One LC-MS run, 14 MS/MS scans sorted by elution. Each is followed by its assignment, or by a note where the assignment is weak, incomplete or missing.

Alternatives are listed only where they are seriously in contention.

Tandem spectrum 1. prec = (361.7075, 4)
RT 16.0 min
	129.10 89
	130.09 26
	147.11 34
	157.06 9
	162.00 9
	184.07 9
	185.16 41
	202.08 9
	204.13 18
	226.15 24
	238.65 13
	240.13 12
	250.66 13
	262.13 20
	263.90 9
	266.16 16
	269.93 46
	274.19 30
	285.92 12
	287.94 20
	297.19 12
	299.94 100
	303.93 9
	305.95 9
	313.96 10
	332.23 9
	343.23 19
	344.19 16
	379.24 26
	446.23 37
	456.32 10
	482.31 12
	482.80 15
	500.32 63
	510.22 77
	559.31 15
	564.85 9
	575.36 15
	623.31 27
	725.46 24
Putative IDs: {"SNNFQKPKPAKGK": "high"}
Peak identities: y1 (147.11); y2 (204.13); y3 (332.23); y5 (500.32); y5++ (250.66); y7 (725.46); y10++ (564.85); b2 (202.08); y1-H2O (129.10); y1-NH3 (130.09); y9-NH3++ (482.80); b2-H2O (184.07); int(KPA) (297.19); int(QKPK) (482.31)

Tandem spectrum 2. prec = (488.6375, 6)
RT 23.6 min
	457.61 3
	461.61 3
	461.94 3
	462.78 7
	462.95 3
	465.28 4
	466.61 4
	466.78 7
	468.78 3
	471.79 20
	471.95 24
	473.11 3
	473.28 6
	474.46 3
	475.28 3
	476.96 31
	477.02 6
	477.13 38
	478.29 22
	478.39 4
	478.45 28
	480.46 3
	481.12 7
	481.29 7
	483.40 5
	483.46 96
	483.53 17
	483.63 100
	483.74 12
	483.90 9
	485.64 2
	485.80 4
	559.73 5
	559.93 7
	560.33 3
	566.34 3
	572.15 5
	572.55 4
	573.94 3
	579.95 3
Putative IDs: not identified

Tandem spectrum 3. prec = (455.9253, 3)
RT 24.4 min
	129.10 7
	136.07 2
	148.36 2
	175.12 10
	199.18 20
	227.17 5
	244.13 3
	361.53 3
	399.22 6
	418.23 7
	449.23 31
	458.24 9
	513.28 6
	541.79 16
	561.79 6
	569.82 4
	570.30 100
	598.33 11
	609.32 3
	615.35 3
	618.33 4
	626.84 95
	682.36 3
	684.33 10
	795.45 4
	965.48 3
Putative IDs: {"ILK[+114.0429]GRPEGPER": "high"}
Peak identities: y1 (175.12); y4 (458.24); y6 (684.33); y8++ (449.23); y9++ (570.30); y10++ (626.84); y10+++ (418.23); b2 (227.17); y9-NH3++ (561.79); y10-NH3++ (618.33); a2 (199.18)

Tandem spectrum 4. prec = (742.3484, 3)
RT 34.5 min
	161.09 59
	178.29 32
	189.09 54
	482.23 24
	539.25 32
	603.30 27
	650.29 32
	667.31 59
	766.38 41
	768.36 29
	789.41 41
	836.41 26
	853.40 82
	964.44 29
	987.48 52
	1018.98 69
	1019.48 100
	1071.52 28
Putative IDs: {"TSSDVSLHGSVSSQSVQM[+15.9949]SASK": "fairly high"}
Peak identities: y5 (539.25); y6 (667.31); y7 (766.38); y8 (853.40); y15++ (768.36); y20++ (1018.98); b2 (189.09); y6-NH3 (650.29); y8-CH4SO (789.41); y9-NH3 (964.44); y9-H2O++ (482.23); a2 (161.09); y20++ isotope (1019.48)

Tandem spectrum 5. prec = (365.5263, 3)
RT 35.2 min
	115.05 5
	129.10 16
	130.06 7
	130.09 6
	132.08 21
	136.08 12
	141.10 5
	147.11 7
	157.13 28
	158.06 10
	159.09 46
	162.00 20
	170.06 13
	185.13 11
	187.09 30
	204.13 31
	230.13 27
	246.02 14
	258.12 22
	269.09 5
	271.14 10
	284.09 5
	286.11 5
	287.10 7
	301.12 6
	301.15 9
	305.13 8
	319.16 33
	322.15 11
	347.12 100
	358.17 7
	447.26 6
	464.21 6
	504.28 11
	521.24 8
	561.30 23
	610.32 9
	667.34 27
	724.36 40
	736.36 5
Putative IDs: {"IAWYK[+114.0429]DGK": "fairly high"}
Peak identities: y1 (147.11); y2 (204.13); y3 (319.16); y4 (561.30); y5 (724.36); b2 (185.13); y1-H2O (129.10); y1-NH3 (130.09); y3-H2O (301.15); a2 (157.13); int(YK[+114.0429]D) (521.24); immonium Y (136.08); immonium W (159.09)

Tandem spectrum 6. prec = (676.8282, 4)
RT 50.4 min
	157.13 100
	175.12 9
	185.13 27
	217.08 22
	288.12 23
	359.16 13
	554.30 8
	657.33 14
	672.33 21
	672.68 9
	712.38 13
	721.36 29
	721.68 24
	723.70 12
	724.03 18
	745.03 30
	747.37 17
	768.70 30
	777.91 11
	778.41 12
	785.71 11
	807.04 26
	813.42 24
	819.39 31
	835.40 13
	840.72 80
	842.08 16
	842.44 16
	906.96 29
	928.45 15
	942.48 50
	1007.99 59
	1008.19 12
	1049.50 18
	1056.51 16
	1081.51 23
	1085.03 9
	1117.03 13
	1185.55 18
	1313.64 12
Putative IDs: {"AITDAAM[+15.9949]MAEELKKEQDTSAHLER": "fairly high", "AITDAAMM[+15.9949]AEELKKEQDTSAHLER": "very low"}
The doubt is over which residue is modified.
Peak identities for the first candidate: y1 (175.12); y4 (554.30); y6 (712.38); y7 (813.42); y8 (928.45); y9 (1056.51); y10 (1185.55); y11 (1313.64); y11++ (657.33); y12++ (721.36); y13++ (777.91); y14++ (842.44); y15++ (906.96); y16++ (942.48); y17++ (1007.99); y17+++ (672.33); y18++ (1081.51); y19++ (1117.03); y19+++ (745.03); y20+++ (768.70); y21+++ (807.04); y22+++ (840.72); b2 (185.13); y19-CH4SO++ (1085.03); a2 (157.13); int(TD) (217.08); int(TDA) (288.12); int(TDAA) (359.16); y13++ isotope (778.41)

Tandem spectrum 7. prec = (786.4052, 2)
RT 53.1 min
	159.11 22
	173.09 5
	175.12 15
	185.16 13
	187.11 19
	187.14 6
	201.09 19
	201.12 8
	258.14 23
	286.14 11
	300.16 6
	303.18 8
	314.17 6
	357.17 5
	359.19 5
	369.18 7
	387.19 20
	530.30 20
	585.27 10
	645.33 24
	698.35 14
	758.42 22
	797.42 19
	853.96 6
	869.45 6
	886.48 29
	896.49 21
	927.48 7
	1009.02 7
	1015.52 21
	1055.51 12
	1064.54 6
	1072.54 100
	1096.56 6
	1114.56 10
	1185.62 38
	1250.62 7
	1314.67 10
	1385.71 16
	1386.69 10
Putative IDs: unknown

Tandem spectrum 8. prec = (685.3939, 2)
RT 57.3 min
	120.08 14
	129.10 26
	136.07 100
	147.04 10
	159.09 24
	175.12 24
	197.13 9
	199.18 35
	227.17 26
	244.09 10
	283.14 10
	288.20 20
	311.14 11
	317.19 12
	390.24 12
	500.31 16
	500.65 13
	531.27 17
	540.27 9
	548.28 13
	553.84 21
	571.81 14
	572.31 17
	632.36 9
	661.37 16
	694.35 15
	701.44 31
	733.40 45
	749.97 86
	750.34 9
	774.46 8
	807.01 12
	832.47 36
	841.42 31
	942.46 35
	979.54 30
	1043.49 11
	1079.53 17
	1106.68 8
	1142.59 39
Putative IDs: no confident match

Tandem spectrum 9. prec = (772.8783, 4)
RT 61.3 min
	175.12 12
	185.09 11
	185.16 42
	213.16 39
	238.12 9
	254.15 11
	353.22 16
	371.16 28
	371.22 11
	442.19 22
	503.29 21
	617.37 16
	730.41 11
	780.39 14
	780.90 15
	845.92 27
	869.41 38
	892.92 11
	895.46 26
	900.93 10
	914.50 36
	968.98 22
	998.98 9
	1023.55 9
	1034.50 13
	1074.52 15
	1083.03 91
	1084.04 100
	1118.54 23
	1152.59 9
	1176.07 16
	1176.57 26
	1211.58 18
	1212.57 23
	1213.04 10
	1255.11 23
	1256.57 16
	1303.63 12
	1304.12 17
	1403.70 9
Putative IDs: no confident match

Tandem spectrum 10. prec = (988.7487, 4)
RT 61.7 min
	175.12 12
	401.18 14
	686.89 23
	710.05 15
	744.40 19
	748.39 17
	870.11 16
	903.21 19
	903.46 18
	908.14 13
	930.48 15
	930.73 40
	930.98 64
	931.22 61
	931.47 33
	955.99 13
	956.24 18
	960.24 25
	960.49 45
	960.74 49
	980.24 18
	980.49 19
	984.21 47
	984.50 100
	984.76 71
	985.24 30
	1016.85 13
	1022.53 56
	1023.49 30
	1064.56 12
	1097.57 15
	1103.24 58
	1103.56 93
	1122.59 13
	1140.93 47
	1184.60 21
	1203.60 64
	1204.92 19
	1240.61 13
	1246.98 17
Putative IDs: no reliable match

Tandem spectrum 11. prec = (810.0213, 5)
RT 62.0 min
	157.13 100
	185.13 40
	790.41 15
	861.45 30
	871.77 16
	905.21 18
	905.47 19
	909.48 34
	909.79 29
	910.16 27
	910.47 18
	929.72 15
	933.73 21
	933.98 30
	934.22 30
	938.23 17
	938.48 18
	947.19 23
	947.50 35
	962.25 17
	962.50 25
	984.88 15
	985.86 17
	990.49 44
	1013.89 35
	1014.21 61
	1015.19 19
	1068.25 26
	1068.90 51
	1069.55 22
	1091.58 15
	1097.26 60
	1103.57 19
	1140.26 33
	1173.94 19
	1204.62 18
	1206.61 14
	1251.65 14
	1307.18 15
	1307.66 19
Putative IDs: unidentified

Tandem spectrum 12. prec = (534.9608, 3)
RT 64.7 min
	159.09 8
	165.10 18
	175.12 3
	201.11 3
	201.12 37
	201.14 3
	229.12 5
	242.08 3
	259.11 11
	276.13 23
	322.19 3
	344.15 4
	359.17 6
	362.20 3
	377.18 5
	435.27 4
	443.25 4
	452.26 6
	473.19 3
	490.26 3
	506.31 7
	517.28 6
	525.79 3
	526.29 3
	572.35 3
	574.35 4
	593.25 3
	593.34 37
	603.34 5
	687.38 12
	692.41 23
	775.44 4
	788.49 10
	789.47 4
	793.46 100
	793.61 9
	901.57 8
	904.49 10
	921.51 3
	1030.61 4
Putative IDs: {"DIDDLELTLAKVEK as its M+1 isotope": "fairly high"}
Peak identities: y5 (574.35); y7 (788.49); y8 (901.57); y9 (1030.61); y10++ (572.35); y12++ (687.38); b2 (229.12); b3 (344.15); a2 (201.12); int(DDLE) (473.19)

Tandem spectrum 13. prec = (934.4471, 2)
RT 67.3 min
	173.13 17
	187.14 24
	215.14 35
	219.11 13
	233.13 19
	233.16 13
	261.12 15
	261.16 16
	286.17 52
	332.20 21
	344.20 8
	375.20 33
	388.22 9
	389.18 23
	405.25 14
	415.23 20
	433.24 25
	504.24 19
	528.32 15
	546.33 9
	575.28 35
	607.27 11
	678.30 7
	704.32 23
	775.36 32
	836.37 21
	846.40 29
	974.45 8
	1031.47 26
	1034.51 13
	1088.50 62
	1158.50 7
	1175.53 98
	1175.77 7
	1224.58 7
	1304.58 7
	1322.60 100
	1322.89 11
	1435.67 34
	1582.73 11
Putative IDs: no confident match

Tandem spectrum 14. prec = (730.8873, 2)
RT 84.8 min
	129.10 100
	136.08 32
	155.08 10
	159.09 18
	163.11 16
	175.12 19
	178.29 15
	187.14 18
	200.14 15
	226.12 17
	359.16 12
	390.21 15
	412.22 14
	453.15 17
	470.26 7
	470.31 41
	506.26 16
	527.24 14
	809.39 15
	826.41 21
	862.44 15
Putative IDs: no peptide assigned

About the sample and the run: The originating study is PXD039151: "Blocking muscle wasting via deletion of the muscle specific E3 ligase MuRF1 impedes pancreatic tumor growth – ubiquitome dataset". Species sampled: Mus musculus. Sample conditions: material: tibialis anterior muscle (pooled); extract: diGly (K-ε-GG) ubiquitin remnant peptide enrichment. Protein cleavage by trypsin. Mass spectrometer: Orbitrap Fusion Lumos. Fragmentation method: HCD.